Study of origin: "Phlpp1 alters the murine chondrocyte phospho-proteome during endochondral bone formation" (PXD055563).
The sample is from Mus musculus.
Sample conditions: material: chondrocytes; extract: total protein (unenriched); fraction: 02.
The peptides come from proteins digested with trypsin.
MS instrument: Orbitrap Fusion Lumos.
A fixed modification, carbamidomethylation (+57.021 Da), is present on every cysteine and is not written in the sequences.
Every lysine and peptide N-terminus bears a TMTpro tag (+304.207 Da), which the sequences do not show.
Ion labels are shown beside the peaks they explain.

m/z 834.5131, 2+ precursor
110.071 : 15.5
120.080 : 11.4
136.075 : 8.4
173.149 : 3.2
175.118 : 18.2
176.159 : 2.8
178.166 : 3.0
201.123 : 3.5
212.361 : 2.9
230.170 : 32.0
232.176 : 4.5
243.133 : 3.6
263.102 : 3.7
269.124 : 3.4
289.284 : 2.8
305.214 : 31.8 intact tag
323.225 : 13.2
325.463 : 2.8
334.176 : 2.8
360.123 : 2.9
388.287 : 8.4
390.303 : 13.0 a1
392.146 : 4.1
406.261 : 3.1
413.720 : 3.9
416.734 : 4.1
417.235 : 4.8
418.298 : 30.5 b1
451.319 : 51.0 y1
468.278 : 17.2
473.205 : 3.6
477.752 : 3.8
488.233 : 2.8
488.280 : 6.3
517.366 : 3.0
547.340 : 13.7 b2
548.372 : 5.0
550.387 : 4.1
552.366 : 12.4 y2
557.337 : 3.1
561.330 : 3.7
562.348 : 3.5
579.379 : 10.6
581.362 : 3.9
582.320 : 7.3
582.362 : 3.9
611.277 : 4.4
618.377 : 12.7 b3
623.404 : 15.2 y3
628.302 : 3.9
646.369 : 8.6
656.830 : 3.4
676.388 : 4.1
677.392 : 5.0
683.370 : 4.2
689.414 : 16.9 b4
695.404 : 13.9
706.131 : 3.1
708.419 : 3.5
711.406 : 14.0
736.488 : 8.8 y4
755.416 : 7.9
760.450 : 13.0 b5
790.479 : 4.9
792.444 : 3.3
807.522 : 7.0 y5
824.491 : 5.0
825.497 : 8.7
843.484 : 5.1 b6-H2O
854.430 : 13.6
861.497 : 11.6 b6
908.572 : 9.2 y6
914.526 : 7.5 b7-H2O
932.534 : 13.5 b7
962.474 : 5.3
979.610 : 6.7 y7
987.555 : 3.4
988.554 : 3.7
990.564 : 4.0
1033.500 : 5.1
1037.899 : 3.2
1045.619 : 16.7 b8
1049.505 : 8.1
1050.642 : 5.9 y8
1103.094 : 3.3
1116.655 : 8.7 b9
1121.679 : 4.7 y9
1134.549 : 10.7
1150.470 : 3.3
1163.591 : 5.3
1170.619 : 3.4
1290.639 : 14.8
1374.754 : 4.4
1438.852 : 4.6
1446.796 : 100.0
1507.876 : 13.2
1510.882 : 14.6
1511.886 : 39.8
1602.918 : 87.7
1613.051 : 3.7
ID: LEAAATALATK
Confidence: confident, 99%
Modifications: only the fixed ones | Error: +0.1 ppm | Bonds covered: 10 of 10 | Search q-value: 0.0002 | Source protein: Large ribosomal subunit protein uL4 (Rpl4, Q9D8E6) | Species: Mus musculus | Measured neutral mass: 1667.012 Da | Order not fixed by the main ion series: none